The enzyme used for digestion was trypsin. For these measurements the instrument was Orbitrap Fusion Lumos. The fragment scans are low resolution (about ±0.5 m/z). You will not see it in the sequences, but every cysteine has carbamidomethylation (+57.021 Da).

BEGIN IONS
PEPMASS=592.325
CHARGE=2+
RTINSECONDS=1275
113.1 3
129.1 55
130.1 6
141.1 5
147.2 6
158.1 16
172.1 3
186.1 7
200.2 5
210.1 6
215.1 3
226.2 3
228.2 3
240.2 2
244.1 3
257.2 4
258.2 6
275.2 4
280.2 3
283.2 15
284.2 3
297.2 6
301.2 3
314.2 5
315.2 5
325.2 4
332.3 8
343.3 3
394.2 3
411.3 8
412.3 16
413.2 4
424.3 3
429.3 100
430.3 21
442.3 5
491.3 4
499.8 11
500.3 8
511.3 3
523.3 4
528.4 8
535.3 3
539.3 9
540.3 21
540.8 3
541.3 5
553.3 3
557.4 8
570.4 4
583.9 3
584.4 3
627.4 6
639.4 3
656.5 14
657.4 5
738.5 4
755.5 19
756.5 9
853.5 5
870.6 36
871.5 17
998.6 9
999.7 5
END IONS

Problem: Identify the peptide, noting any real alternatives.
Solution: NAKDVVQPGQK
P(correct): 99%

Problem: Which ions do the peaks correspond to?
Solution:
mz,ion
429.3,y4 or b4
129.1,y1-H2O
870.6,y8
540.3,y5-NH3
755.5,y7 or b7
871.5,y8 13C
158.1,a2
412.3,b4-NH3 or y4-NH3
656.5,y6
499.8,y9^2
998.6,y9
539.3,y5-H2O
528.4,b5
557.4,y5
332.3,y3
186.1,b2
147.2,y1
297.2,b3-NH3
627.4,b6
258.2,y2-NH3
853.5,y8-NH3
999.7,y9 13C
657.4,y6 13C
257.2,y2-H2O
275.2,y2
535.3,y10^2
511.3,b5-NH3

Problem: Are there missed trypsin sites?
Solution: missed=1; after K3.

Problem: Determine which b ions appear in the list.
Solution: b2, b5 and b6.

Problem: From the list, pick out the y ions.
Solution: y1, y2, y3, y5, y6, y8, y9 and y10.

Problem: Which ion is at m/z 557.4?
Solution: The identity of the m/z 557.4 peak is y5: the last 5 residues (QPGQK), charge 1+.